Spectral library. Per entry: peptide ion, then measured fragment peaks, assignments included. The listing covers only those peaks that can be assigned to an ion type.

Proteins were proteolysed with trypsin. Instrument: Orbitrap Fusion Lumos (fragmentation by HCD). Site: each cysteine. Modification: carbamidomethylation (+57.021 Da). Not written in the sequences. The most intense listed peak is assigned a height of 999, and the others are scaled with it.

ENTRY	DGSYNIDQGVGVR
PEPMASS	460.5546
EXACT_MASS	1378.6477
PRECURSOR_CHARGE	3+
Ion m/z	INTENSITY	assignment
136.075	247	imm. Y
145.059	50	a2
158.092	94	y1-NH3
173.054	56	b2
175.118	468	y1
242.075	106	b3-H2O
260.086	97	b3
314.182	158	y3-NH3
331.207	982	y3
400.183	67	DQGV internal
405.141	72	b4-H2O
423.150	80	b4
430.275	231	y4
487.297	999	y5
520.166	175	b5-NH3
537.190	80	b5
598.327	457	y6-NH3
615.354	443	y6
633.247	73	b6-NH3
650.273	131	b6
730.380	313	y7
Confidence in the match: high, 99%

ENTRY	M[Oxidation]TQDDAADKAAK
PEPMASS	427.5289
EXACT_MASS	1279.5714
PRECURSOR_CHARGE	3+
Ion m/z	INTENSITY	assignment
115.086	61	AA-CO internal
129.101	829	y1-H2O
130.085	346	y1-NH3
143.081	69	AA internal
147.112	463	y1
159.075	118	DA-CO internal
187.070	115	DA internal
200.138	130	y2-H2O
200.630	126	y4-NH3++
212.102	185	TQ-H2O internal
218.149	476	y2
221.094	155	a2
230.112	83	TQ internal
231.060	223	DD internal
244.091	93	QD internal
244.128	221	DK internal
249.089	145	b2
258.107	114	DAA internal
266.657	91	y5++
271.175	114	y3-H2O
289.186	756	y3
302.097	158	DDA internal
302.175	237	y6++
315.165	313	ADK internal
337.693	413	y7++
359.116	56	QDD internal
373.134	81	DDAA internal
377.147	83	b3
386.202	581	y8-H2O++
395.207	219	y8++
399.269	84	y4-H2O
417.280	589	y4
452.720	223	y9++
507.744	229	y10-H2O++
508.238	594	y10-NH3++
514.295	87	y5-H2O
532.307	781	y5
543.201	118	b5-CH4SO
585.332	87	y6-H2O
589.188	84	b5-H2O
603.343	999	y6
607.199	109	b5
674.380	400	y7
789.407	249	y8
904.431	267	y9
Confidence in the match: high, 99%

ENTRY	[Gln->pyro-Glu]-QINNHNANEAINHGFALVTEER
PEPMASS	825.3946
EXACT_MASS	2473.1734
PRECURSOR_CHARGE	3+
Ion m/z	INTENSITY	assignment
175.118	153	y1
197.127	61	a2
224.113	45	NH-CO internal
252.107	79	NH internal
304.160	253	y2
311.171	46	a3
501.204	87	b9-NH3++
509.717	140	b9++
534.248	114	y4
562.269	154	a5
579.795	259	y10++
590.265	132	b5
633.316	166	y5
636.817	144	y11++
704.308	167	b6
712.670	64	y19+++
718.814	54	b13-NH3++
727.325	105	b13++
728.875	115	y13++
729.380	116	y13++ isotope
746.399	188	y6
747.328	86	b14-NH3++
755.835	99	b14++
756.339	131	b14++ isotope
775.344	149	b7
817.437	361	y7
819.718	448	parent-NH3+++
820.860	59	b15-NH3++
829.372	97	b15++
864.889	64	b16++
865.392	122	b16++ isotope
885.935	66	y16++
889.383	62	b8
921.425	66	b17++
933.951	49	y17-H2O++
934.442	122	y17-NH3++
942.956	243	y17++
964.503	377	y8
970.967	56	b18++
1001.404	98	b9-NH3
1011.482	69	y18++
1018.424	184	b9
1021.525	999	y9
1072.440	120	b10-NH3
1089.463	370	b10
1158.582	235	y10
1185.527	48	b11-NH3
1202.549	160	b11
1272.625	238	y11
1299.564	109	b12-NH3
1316.586	256	b12
Confidence in the match: high, 99%

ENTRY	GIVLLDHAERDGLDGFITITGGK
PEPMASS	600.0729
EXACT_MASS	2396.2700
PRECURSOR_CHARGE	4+
Ion m/z	INTENSITY	assignment
171.112	80	b2
204.133	112	y2
261.155	219	y3
270.180	193	b3
362.202	557	y4
383.264	108	b4
475.286	294	y5
576.333	881	y6
638.832	78	b12++
689.416	236	y7
695.377	52	b13++
710.036	66	y20+++
743.058	87	y21+++
752.887	219	b14++
772.392	56	b15-H2O++
781.398	999	b15++
854.932	419	b16++
902.471	225	b17-H2O++
951.459	59	y18++
951.967	77	y18++ isotope
952.996	53	b18-H2O++
1008.008	57	y19++
1008.515	80	y19++ isotope
Confidence in the match: high, 99%

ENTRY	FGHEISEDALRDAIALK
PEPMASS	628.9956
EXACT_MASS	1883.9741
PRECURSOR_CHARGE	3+
Ion m/z	INTENSITY	assignment
260.196	301	y2
331.232	181	y3
342.154	534	b3
471.197	416	b4
485.804	406	y9++
560.966	999	y15+++
579.973	284	y16+++
584.278	267	b5
622.992	150	parent-H2O+++
651.354	176	y12++
651.856	202	y12++ isotope
685.815	180	b12++
707.895	598	y13++
721.335	660	b13++
763.407	179	y14-H2O++
772.416	672	y14++
777.879	383	b14++
813.396	450	b15++
832.432	132	y15-NH3++
1301.699	128	y12
Confidence in the match: high, 99%

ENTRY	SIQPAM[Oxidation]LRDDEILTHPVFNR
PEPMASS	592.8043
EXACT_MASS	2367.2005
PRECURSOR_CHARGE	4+
Ion m/z	INTENSITY	assignment
173.127	595	a2
175.118	27	y1
197.128	24	PV internal
201.122	126	b2
239.113	36	TH internal
316.678	143	y5++
329.180	59	b3
385.207	109	y6++
435.731	49	y7++
436.229	73	y3
492.272	50	y8++
535.296	66	y4
548.814	32	y9++
575.638	29	y14+++
613.334	21	y10++
615.321	29	y5-NH3
624.649	32	y15+++
632.347	999	y5
670.852	19	y11++
680.678	354	y17+++
723.366	32	y18+++
728.361	24	y12++
769.405	158	y6
852.442	20	y7-H2O
870.452	136	y7
983.536	47	y8
Confidence in the match: high, 99%